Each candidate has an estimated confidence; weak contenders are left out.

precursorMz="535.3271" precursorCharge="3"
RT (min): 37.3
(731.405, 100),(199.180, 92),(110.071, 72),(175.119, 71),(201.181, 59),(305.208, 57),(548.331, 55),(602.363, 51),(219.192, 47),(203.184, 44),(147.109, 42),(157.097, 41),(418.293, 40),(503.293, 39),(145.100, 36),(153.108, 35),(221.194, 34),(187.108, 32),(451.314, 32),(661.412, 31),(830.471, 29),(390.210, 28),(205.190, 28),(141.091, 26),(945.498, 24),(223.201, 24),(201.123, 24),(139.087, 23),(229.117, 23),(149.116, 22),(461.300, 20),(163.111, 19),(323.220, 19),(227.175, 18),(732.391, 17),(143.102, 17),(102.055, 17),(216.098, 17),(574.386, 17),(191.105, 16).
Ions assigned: 175.119 [y1] | 390.210 [y3] | 503.293 [y4] | 602.363 [y5] | 731.405 [y6] | 830.471 [y7] | 945.498 [y8] | 227.175 [b2] | 199.180 [a2] | 102.055 [immonium E]
Best match: LLK(itraq8)DVEVLSQR
Reliability: very high
Alternative assignments: none found
Modifications: an iTRAQ 8-plex tag on K3
Formula: C64[13C]7H126N19[15N]O21
Intensity explained: 33%
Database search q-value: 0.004
Precursor neutral mass: 1602.959 Da

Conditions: Sampled organism(s): Capra hircus. The sample was digested using trypsin. MS instrument: Q Exactive HF.